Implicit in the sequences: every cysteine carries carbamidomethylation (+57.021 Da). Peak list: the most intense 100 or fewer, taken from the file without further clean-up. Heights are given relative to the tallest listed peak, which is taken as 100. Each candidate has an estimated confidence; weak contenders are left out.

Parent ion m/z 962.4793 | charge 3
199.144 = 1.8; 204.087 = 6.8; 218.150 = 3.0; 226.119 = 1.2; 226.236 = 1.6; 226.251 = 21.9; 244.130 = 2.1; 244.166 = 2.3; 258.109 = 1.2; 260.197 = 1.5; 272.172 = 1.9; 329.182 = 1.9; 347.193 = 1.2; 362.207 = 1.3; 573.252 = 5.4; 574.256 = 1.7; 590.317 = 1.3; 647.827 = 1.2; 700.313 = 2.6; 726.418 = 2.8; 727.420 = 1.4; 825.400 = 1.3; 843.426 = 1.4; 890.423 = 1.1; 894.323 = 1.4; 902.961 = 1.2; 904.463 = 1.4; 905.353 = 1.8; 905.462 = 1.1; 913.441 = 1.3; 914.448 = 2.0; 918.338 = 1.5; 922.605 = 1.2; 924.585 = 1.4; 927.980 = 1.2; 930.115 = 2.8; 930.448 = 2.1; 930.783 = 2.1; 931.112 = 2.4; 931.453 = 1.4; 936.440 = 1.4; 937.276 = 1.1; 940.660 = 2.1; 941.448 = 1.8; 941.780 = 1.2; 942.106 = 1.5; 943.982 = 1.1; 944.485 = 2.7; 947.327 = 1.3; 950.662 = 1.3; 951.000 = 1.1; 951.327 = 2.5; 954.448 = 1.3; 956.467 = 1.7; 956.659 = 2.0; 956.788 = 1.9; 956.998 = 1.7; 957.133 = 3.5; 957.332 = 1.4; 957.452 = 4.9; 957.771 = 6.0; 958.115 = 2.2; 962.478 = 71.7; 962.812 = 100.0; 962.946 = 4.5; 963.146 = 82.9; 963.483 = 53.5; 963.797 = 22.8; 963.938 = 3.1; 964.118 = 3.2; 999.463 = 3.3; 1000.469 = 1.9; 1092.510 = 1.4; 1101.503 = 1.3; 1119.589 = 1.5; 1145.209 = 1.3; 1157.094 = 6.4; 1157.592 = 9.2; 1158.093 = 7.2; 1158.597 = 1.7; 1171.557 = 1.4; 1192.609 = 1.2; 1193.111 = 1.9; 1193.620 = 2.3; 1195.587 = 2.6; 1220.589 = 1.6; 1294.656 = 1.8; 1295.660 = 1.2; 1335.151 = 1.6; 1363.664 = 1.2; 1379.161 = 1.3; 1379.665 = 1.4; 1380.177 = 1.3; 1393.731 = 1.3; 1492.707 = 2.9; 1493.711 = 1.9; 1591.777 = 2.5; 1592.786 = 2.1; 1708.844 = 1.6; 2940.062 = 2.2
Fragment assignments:
218.150: y2+ +AK
347.193: y3+ +E
904.463: y8+
1119.589: y10+ +SK
1363.664: y12+ +DE
1492.707: y13+ +E
1591.777: y14+ +V
943.982: y17++ +PVV
1157.094: y21++
1192.609: y22++ +A
1379.161: y25++ +DEE
244.130: b2+ +KD
573.252: b5+ +EEA
999.463: b9+
1195.587: b11+ +PV
1294.656: b12+ +V
647.827: b12++
1393.731: b13+ +V
1220.589: b22++
329.182: y3-H2O+
226.119: b2-H2O+
956.467: parent-H2O+++
962.478: parent+++
574.256: b5+ iso1
905.462: y8+ iso1
962.812: parent+++ iso1
963.146: parent+++ iso2
963.483: parent+++ iso3
1000.469: b9+ iso1
1157.592: y21++ iso1
1158.093: y21++ iso2
1158.597: y21++ iso3
1193.111: y22++ iso1
1193.620: y22++ iso2
1295.660: b12+ iso1
1379.665: y25++ iso1
1380.177: y25++ iso2
1493.711: y13+ iso1
1592.786: y14+ iso1
Candidates:
1. KDEEAPVETPVVVEDESKTEEVVEAK, probability 99%
Modifications: none
Molecular formula: C123H201N29O50
Calculated mass: 2884.4077 Da
Mass error: +2.9 ppm
Intensity explained: 71%
Bonds covered: 14 of 25
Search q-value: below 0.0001
Residues whose order the peaks leave open: P6-T9, P10-V11, D15-E16, S17-K18, T19-V22, A25-K26

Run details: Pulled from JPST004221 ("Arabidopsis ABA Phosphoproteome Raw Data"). The material is from Arabidopsis thaliana. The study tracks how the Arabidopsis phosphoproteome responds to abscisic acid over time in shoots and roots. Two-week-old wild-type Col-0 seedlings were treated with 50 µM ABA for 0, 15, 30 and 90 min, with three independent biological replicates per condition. Sample details: strain: Col-0; genotype: wild type; material: shoot; treatment: abscisic acid (ABA); dose: 50 µM; time: 90 min; extract: phosphopeptide enrichment (HAMMOC). Protease used: trypsin. Tandem mass spectra were obtained on Q Exactive by means of HCD fragmentation.